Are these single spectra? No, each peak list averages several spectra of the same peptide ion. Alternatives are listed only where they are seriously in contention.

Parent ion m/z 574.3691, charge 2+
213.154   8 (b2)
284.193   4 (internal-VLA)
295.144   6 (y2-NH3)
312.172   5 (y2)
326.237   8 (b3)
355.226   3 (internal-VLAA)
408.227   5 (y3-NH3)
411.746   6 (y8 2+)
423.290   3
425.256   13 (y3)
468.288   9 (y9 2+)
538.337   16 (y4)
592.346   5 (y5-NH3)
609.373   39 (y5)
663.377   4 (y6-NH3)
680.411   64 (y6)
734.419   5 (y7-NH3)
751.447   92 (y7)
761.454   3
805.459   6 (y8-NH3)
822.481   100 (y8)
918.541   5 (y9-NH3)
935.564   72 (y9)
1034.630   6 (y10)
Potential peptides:
1. LVLAAAAILHR - 0.99
Mods: none | Share of listed intensity explained: 99% | Cleavages seen: 9 of 10 | Residues the ladder does not order: H10-R11

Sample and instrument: Source organism: Zea mays. The spectra were recorded with CID fragmentation.